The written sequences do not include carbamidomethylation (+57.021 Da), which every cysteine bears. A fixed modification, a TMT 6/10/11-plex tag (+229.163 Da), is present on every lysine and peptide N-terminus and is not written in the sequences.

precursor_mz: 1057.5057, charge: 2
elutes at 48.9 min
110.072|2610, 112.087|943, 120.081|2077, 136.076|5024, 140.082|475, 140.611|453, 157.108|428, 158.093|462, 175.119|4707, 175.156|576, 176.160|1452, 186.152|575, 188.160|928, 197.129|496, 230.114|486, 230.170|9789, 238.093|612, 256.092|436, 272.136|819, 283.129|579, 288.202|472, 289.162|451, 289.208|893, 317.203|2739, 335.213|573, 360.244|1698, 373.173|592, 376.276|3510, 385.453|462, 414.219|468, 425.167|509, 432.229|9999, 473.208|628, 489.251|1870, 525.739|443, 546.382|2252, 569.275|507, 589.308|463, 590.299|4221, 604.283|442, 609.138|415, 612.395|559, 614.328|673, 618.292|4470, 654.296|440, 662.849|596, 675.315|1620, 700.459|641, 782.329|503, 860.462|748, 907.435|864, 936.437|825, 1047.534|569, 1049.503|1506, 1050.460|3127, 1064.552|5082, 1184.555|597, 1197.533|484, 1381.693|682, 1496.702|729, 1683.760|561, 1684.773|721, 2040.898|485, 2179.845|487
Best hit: SDGEGPYDFGGVLTNSNR
Posterior probability: 0.99
PTMs: only the fixed ones
Elemental formula: C87[13C]4H137N24[15N]O33
Monoisotopic mass: 2112.9915 Da
Explained intensity: 66%
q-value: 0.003
From protein: Protein SCAI (Scai, Q8C8N2)
Position in protein: 378-395
Measured neutral mass: 2112.997 Da
Peaks accounted for: 112.087 is Imm-R-NH3, 120.081 is Imm-F, 136.076 is Imm-Y, 157.108 is y1-H2O, 158.093 is y1-NH3, 175.119 is y1, 230.170 is tag ion, 272.136 is y2-NH3, 289.162 is y2, 289.208 is a1, 317.203 is b1, 414.219 is b2-H2O, 432.229 is b2, 473.208 is y4-NH3, 489.251 is b3, 590.299 is y11^2, 618.292 is b4, 675.315 is b5, 860.462 is y8, 1047.534 is y10-NH3, 1050.460 is b8, 1064.552 is y10, 1197.533 is b9, 1496.702 is y14

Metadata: The sample comes from Mus musculus. Conditions of this sample: strain: C57BL/6 background; material: tibialis anterior muscle; health: mixed: healthy and Duchenne muscular dystrophy models; multiplexed genotypes: wild type, mdx, mdx52 (3 mice each); fraction: IEF fraction 11. The peptides result from digestion with trypsin. The measurements used Q Exactive as the mass spectrometer and HCD for fragmentation.